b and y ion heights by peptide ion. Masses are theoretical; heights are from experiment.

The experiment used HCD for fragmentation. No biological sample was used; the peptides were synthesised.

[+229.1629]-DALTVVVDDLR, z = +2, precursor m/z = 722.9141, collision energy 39
175.119[0.18] (y1)
288.203[1.00] (y2)
345.197[0.16] (b1)
403.230[0.16] (y3)
416.234[0.13] (b2)
518.257[0.01] (y4)
529.318[0.14] (b3)
617.325[0.02] (y5)
630.366[0.19] (b4)
716.394[0.03] (y6)
729.434[0.18] (b5)
815.462[0.02] (y7)
828.503[0.13] (b6)
916.510[0.04] (y8)
927.571[0.04] (b7)
1029.594[0.03] (y9)
1042.598[0.04] (b8)
1100.631[0.07] (y10)
1157.625[0.11] (b9)

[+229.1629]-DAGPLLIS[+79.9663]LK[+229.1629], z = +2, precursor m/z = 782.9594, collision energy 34
345.197[0.90] (b1)
376.276[1.00] (y1)
416.234[0.62] (b2)
473.256[0.74] (b3)
489.360[0.66] (y2)
570.308[0.11] (b4)
683.393[0.73] (b5)
796.477[0.81] (b6)
909.561[0.31] (b7)
1220.722[0.06] (y9)

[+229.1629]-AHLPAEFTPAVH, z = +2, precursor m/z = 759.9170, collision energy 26
156.077[1.00] (y1)
255.145[0.23] (y2)
301.207[0.08] (b1)
326.182[0.02] (y3)
423.235[0.61] (y4)
424.745[0.07] (b6^2)
438.266[0.16] (b2)
498.279[0.13] (b7^2)
524.283[0.06] (y5)
548.803[0.28] (b8^2)
551.350[0.47] (b3)
597.329[0.09] (b9^2)
609.817[0.01] (y11^2)
632.848[0.54] (b10^2)
671.351[0.04] (y6)
682.382[0.25] (b11^2)
719.440[0.04] (b5)
800.394[0.01] (y7)
848.483[0.11] (b6)
968.484[0.16] (y9)
995.551[0.12] (b7)
1081.568[0.02] (y10)
1096.599[0.31] (b8)
1218.627[0.03] (y11)
1264.689[0.13] (b10)
1363.757[0.35] (b11)

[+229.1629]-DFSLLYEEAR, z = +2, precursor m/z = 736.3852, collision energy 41
175.119[0.75] (y1)
246.156[0.88] (y2)
345.197[0.62] (b1)
375.199[0.26] (y3)
492.266[0.25] (b2)
504.241[0.07] (y4)
579.298[0.79] (b3)
667.305[0.13] (y5)
692.382[1.00] (b4)
780.389[0.11] (y6)
805.466[0.72] (b5)
893.473[0.07] (y7)
968.529[0.15] (b6)
980.505[0.13] (y8)
1097.572[0.10] (b7)
1127.573[0.41] (y9)
1226.614[0.04] (b8)

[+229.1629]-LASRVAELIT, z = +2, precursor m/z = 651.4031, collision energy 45
120.066[0.09] (y1)
233.150[0.10] (y2)
343.254[0.38] (b1)
378.750[0.07] (b5^2)
414.291[0.34] (b2)
478.790[1.00] (b7^2)
501.323[0.15] (b3)
535.332[0.12] (b8^2)
591.874[0.02] (b9^2)
657.424[0.03] (b4)
827.530[0.03] (b6)
888.515[0.02] (y8)
956.573[0.16] (b7)
959.552[0.04] (y9)
1069.657[0.02] (b8)

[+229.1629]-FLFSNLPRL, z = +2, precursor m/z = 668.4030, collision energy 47
132.102[0.01] (y1)
288.203[0.03] (y2)
377.239[1.00] (b1)
385.256[0.44] (y3)
490.323[0.90] (b2)
498.340[0.10] (y4)
602.856[0.02] (b8^2)
612.383[0.06] (y5)
637.391[0.56] (b3)
699.415[0.12] (y6)
724.423[0.49] (b4)
838.466[0.56] (b5)
846.483[0.28] (y7)
951.550[0.05] (b6)
959.567[0.11] (y8)

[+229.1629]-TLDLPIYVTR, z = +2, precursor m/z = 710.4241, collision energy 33
175.119[0.44] (y1)
276.167[0.05] (y2)
331.218[0.25] (b1)
375.235[0.02] (y3)
444.302[0.09] (b2)
538.298[0.03] (y4)
559.329[0.87] (b3)
672.413[0.42] (b4)
748.435[0.25] (y6)
769.466[0.07] (b5)
861.519[1.00] (y7)
882.550[0.43] (b6)
976.546[0.17] (y8)
1045.613[0.19] (b7)
1089.630[0.20] (y9)
1144.682[0.10] (b8)

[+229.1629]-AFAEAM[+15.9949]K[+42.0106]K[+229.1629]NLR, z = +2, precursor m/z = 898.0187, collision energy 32
175.119[0.44] (y1)
288.203[0.12] (y2)
301.207[1.00] (b1)
402.246[0.16] (y3)
448.276[0.66] (b2)
465.308[0.04] (y5^2)
519.313[0.43] (b3)
574.345[0.07] (y7^2)
648.355[0.56] (b4)
674.384[0.05] (y9^2)
719.393[0.26] (b5)
747.919[0.04] (y10^2)
754.421[0.04] (b9^2)
759.504[0.14] (y4)
810.963[0.10] (b10^2)
929.609[0.20] (y5)
1147.682[0.07] (y7)
1276.724[0.04] (y8)
1347.762[0.09] (y9)
1494.830[0.06] (y10)